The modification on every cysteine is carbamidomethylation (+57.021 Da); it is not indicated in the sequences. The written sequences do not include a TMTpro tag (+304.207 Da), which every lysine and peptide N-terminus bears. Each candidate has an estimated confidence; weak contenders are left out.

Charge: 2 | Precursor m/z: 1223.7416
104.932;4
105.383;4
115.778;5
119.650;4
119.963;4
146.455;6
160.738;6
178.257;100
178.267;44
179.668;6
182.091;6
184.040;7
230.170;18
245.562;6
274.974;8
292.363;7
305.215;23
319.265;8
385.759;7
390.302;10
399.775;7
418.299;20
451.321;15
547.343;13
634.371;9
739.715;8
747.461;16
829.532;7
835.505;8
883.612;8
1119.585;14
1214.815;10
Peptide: IESLNEEIAFLKK
Reliability: firm, 99%
PTMs: only the fixed ones
Chemical formula: C94[13C]21H191N19[15N]6O31
Mass error: +0.9 ppm
Matched intensity: 33%
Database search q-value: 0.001
Protein: Desmin (Des, P31001)
Location: 228-240
Observed mass: 2445.469 Da
Residues the ladder does not order: N5-E7, A9-L11
Fragment annotation: 305.215: intact tag | 390.302: a1 | 418.299: b1 | 451.321: y1 | 547.343: b2 | 634.371: b3 | 747.461: b4 | 883.612: y2 | 1119.585: b7 | 1214.815: y5

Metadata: The sample derives from Mus musculus. Sample details: material: heart. Peptides were generated by digestion with trypsin. Mass spectrometer Orbitrap Fusion Lumos, fragmentation HCD.